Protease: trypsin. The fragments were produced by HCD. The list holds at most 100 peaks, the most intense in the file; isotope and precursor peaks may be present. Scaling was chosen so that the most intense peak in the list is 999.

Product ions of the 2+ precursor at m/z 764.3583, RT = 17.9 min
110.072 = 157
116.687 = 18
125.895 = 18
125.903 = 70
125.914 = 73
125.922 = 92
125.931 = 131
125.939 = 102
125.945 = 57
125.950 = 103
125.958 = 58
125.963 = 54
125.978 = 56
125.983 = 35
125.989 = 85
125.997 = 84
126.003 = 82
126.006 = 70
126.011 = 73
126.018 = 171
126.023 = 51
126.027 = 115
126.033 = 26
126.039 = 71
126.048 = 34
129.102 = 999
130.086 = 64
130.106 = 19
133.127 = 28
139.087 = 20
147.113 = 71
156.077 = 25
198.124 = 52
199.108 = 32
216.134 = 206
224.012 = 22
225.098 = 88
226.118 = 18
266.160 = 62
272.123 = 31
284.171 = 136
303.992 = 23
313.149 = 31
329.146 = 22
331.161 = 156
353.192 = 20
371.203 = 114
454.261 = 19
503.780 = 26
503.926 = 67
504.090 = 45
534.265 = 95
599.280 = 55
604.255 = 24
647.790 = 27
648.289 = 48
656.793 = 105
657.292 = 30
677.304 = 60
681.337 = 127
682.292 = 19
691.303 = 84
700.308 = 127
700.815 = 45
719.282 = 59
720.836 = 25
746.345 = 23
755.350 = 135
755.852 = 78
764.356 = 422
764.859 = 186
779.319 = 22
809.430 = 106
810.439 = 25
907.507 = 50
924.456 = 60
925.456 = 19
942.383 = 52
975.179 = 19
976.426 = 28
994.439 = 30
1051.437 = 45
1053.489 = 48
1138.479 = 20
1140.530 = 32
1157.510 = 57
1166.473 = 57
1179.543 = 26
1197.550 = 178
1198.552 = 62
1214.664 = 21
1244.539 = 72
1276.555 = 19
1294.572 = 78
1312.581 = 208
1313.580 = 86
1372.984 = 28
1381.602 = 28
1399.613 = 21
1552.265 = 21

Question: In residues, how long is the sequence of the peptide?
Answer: Number of residues: 13.

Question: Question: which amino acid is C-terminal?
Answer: Lysine [K].

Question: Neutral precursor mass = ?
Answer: The value is 1526.702 Da, the product of (m/z − 1.00728) and 2.

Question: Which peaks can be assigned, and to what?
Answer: imm(H) 110.07 | y1-18 129.10 | y1-17 130.09 | y1-18 isotope 130.11 | y1 147.11 | b2-18 198.12 | b2-17 199.11 | b2 216.13 | internal SH 225.10 | y2-18 266.16 | y2 284.17 | b3-18 313.15 | b3 331.16 | y3-18 353.19 | y3 371.20 | y4 534.27 | y10^2+ 599.28 | b6 604.26 | y11-18^2+ 647.79 | y11^2+ 656.79 | y11^2+ isotope 657.29 | y5 681.34 | b12-18^2+ 682.29 | b12^2+ 691.30 | b7 719.28 | y12^2+ 720.84 | precursor-18^2+ 755.35 | precursor-18^2+ isotope 755.85 | precursor^2+ 764.36 | precursor^2+ isotope 764.86 | y6 809.43 | y6 isotope 810.44 | y7 924.46 | y7 isotope 925.46 | b9 994.44 | y8 1053.49 | y9 1140.53 | b10 1157.51 | y10-18 1179.54 | y10 1197.55 | y10 isotope 1198.55 | b11 1244.54 | y11-18 1294.57 | y11 1312.58 | y11 isotope 1313.58 | b12 1381.60

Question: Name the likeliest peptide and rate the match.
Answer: SKDGSEDKFYSHK [very strong, 99%]